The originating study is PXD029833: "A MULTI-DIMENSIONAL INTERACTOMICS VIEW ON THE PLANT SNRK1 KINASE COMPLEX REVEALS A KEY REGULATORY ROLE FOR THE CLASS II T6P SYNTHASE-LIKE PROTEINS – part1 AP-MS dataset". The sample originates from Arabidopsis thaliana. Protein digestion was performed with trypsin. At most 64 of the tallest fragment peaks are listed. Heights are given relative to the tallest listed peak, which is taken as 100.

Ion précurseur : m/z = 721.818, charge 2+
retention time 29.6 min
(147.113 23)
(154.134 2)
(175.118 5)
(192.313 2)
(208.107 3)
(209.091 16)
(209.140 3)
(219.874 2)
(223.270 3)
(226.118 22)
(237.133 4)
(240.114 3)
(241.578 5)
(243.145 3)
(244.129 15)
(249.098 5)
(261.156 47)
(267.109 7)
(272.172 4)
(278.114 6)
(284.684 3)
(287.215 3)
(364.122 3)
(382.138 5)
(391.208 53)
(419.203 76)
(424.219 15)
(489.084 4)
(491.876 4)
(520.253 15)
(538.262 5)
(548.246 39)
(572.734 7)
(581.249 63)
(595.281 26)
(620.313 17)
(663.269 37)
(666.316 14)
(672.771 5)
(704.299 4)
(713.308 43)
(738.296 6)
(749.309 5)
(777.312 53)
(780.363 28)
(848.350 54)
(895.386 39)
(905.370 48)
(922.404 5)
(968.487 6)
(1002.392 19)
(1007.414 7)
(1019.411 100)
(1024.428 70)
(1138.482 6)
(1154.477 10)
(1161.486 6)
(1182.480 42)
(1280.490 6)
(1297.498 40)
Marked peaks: 147.113 [y1 +K]; 261.156 [y2 +N]; 424.219 [y3 +Y]; 538.262 [y4 +N]; 595.281 [y5 +G]; 666.316 [y6 +A]; 780.363 [y7 +N]; 895.386 [y8 +D]; 1024.428 [y9 +E]; 1161.486 [y10 +H]; 581.249 [y10++]; 419.203 [b4]; 548.246 [b5 +E]; 663.269 [b6 +D]; 777.312 [b7 +N]; 848.350 [b8 +A]; 905.370 [b9 +G]; 1019.411 [b10 +N]; 1182.480 [b11 +Y]; 243.145 [y2-H2O]; 244.129 [y2-NH3]; 520.253 [y4-H2O]; 1007.414 [y9-NH3]; 572.734 [y10-NH3++]; 1002.392 [b10-NH3]; 391.208 [a4]; 1154.477 [a11]; 713.308 [p-NH3++]; 209.140 [internal-VH-CO]; 237.133 [internal-VH]; 249.098 [internal-HE-H2O]; 267.109 [internal-HE]; 278.114 [internal-NY]
Possible peptides: {"(pyro)-QAVHEDNAGNYNK": 0.99}
Elemental formula: C60H87N19O23; Theoretical neutral mass: 1441.6222 Da; Share of listed intensity explained: 84%; Source protein: Protein SUPPRESSOR OF K(+) TRANSPORT GROWTH DEFECT 1 (SKD1, Q9ZNT0); Residues: 15-27; Taxon: Arabidopsis thaliana; Measured neutral mass: 1441.621 Da; Residues whose order the peaks leave open: Q1-V3